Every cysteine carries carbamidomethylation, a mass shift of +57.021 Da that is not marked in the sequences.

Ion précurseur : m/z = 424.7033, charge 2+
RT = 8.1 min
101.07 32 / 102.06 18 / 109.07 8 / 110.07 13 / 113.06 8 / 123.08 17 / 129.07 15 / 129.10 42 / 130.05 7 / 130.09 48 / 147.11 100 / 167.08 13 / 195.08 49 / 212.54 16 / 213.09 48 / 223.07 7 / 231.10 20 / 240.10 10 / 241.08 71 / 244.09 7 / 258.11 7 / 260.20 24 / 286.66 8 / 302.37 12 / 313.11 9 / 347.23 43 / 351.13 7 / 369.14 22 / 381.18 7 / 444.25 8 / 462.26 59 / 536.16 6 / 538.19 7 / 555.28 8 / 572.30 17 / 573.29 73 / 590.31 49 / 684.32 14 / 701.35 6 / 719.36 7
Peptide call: EEQDSIK [99%]
Theoretical neutral mass: 847.3923 Da
Error: -0.3 ppm
Bonds covered: 6 of 6
Measured neutral mass: 847.392 Da
Residues whose order the peaks leave open: none
Peak identities: y1 at 147.11 | y2 at 260.20 | y3 at 347.23 | y4 at 462.26 | y5 at 590.31 | y6 at 719.36 | y1-H2O at 129.10 | y1-NH3 at 130.09 | y4-H2O at 444.25 | y5-H2O at 572.30 | y5-NH3 at 573.29 | y5-H2O++ at 286.66 | y6-H2O at 701.35 | b2-H2O at 241.08 | b3-H2O at 369.14 | a1 at 102.06 | a2 at 231.10 | int(EQ-H2O) at 240.10 | int(QD) at 244.09 | int(EQ) at 258.11 | imm(Q) at 101.07

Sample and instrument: Material from Legionella pneumophila was analysed. The sample was digested using trypsin. The mass spectrometer used was Q Exactive, with HCD as the fragmentation method.